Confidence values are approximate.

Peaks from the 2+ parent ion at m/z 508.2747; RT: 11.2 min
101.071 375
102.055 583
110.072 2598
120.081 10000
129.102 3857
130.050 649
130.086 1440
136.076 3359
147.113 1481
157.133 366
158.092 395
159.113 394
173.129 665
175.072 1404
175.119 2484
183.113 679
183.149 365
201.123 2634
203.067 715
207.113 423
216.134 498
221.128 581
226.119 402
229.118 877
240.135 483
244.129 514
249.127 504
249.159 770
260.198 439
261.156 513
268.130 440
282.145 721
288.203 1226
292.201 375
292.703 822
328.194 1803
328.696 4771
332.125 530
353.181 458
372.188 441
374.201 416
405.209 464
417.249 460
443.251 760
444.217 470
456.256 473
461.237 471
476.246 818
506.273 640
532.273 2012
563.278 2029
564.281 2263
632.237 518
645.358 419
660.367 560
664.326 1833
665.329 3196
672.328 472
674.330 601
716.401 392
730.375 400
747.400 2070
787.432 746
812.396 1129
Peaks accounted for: {"147.11": "y1 +K", "261.16": "y2 +N", "461.24": "y4 +AE", "532.27": "y5 +A", "645.36": "y6 +L", "716.40": "y7 +A", "787.43": "y8 +A", "229.12": "b2 +EV", "129.10": "y1-H2O", "130.09": "y1-NH3", "244.13": "y2-NH3", "372.19": "y3-H2O", "282.15": "b3-H2O", "353.18": "b4-H2O", "102.06": "a1", "201.12": "a2"}
Best candidate: EVAALAAENK [firm]
Chemical formula: C43H74N12O16
Theoretical neutral mass: 1014.5346 Da
Species: Saccharomyces cerevisiae
Order not fixed by the main ion series: E1-V2, A7-E8

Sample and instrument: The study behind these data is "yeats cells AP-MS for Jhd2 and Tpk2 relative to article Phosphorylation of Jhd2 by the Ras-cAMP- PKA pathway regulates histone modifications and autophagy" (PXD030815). Species: Saccharomyces cerevisiae. Experimental condition: material: affinity-purified protein complexes from cell lysate; medium: YPD rich medium; time: grown to OD600 1.0; extract: anti-FLAG or IgG bead affinity purification, on-bead trypsin digest. Digestion was done with trypsin. Setup: Q Exactive HF, HCD.